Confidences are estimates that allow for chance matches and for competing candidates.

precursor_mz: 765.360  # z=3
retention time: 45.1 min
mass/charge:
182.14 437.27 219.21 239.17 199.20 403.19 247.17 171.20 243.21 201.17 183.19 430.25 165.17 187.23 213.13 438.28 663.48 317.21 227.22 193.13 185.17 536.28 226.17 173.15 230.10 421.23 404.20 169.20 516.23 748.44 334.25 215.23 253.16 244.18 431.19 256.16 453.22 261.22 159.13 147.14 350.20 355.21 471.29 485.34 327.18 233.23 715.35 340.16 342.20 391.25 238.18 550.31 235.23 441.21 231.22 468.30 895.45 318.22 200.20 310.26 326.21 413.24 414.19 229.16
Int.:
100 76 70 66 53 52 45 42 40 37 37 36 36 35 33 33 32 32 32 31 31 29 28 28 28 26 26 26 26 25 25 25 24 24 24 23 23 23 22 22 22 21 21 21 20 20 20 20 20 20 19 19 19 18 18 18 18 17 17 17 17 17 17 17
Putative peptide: LSNDMGEVSYVSLDHPIPTGY (prob. 90%)
Calculated monoisotopic mass: 2293.0573 Da
Bonds covered: 7 of 20
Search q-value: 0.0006
Species: Apis mellifera
Specificity: one end was not made by the enzyme
Residues whose order the peaks leave open: L1-S2, N3-D4, M5-P16
Matched peaks: 173.15 is a2, 182.14 is y1, 201.17 is b2, 239.17 is y2, 340.16 is y3, 413.24 is b4-17, 430.25 is b4, 437.27 is y4, 550.31 is y5

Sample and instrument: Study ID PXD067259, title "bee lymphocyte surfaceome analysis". Species: Apis mellifera. Sample details: material: hemocytes; extract: cell-surface tryptic shaving peptides. Proteins were cut into peptides with trypsin. Instrument = Orbitrap Exploris 240; fragmentation = HCD. MS2 resolution: low (0.5 m/z tolerance).